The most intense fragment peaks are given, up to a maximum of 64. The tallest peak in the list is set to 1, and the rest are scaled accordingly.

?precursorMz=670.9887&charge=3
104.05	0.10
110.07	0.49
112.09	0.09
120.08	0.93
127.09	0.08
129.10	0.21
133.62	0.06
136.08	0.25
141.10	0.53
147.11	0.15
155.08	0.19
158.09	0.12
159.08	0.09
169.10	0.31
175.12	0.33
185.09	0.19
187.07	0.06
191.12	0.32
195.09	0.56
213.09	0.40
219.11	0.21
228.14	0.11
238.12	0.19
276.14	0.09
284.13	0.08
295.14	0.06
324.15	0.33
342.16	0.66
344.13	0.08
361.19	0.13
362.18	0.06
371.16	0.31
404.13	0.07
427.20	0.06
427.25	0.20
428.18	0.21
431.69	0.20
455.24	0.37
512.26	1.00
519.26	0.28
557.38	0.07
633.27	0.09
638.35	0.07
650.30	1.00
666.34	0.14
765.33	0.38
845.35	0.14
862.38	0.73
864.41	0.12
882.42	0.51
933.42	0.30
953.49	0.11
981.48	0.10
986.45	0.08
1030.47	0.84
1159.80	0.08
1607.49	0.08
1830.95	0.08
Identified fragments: 175.12 [y(1)+]; 519.26 [y(5)+]; 650.30 [y(6)+]; 765.33 [y(7)+]; 862.38 [y(8)+]; 431.69 [y(8)++]; 933.42 [y(9)+]; 1030.47 [y(10)+]; 195.09 [b(2)+]; 342.16 [b(3)+]; 455.24 [b(4)+]; 512.26 [b(5)+]; 666.34 [b(7)+]; 882.42 [b(9)+]; 981.48 [b(10)+]; 158.09 [y(1)-NH3+]; 633.27 [y(6)-NH3+]; 845.35 [y(8)-NH3+]; 324.15 [b(3)-H2O+]; 864.41 [b(9)-H2O+]; 427.25 [a(4)+]; 953.49 [a(10)+]; 127.09 [internal GP-CO]; 141.10 [internal PA-CO]; 155.08 [internal GP]; 159.08 [internal GT]; 169.10 [internal PA]; 185.09 [internal PD-CO]; 187.07 [internal GE]; 213.09 [internal PD]; 284.13 [internal APD]; 344.13 [internal PDM]; 371.16 [internal PGTD]; 104.05 [immonium M]; 110.07 [immonium H]; 112.09 [immonium R-NH3]; 120.08 [immonium F]
Sequence: HGFLGPGTDVPAPDMGTGER (prob. 0.99)
Calculated monoisotopic mass: 2009.9265 Da | Matched intensity: 83% | Bonds covered: 13 of 19

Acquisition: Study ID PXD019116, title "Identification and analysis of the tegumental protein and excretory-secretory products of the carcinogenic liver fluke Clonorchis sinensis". The study's record names Rattus norvegicus and Clonorchis sinensis. Recorded for this sample: time: adult stage. Proteins were digested with trypsin. Recorded on LTQ Orbitrap Elite.